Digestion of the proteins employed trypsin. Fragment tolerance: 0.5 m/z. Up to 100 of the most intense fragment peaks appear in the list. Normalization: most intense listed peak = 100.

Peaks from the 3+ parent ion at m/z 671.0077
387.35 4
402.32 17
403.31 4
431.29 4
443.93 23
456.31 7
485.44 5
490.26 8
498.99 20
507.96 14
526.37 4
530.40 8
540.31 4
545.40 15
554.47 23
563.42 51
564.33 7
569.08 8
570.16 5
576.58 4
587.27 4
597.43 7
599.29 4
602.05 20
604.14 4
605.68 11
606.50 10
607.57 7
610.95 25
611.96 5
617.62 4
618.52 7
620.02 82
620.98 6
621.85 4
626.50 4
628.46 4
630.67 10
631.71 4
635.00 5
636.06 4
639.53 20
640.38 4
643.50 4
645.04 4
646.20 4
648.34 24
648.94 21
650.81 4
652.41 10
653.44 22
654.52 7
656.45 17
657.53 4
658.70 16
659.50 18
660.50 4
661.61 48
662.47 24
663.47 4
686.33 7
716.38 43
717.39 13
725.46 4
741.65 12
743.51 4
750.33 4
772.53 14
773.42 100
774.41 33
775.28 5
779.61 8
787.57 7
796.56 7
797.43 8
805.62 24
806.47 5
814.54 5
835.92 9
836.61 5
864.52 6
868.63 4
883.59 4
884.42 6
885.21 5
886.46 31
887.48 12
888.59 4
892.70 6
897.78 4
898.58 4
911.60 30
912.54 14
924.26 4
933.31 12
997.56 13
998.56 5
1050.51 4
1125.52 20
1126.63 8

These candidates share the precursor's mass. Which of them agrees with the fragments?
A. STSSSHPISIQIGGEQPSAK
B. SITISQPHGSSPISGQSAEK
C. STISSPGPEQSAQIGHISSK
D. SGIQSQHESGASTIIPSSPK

The peptide is STSSSHPISIQIGGEQPSAK (A).

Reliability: 0.99
Marked peaks:
402.32  y4
403.31  y4 M+1
443.93  y9^2+
507.96  y10^2+
530.40  y5
554.47  b11-H2O^2+
563.42  b11^2+
587.27  b6
610.95  b12-H2O^2+
620.02  b12^2+
639.53  b13-H2O^2+
648.34  b13^2+
659.50  y6
660.50  y6 M+1
716.38  y7
717.39  y7 M+1
741.65  b15^2+
772.53  y15-H2O^2+
773.42  y8
774.41  y8 M+1
797.43  b8
805.62  b16^2+
884.42  b9
886.46  y9
887.48  y9 M+1
933.31  b19^2+
997.56  b10
998.56  b10 M+1
1125.52  b11
1126.63  b11 M+1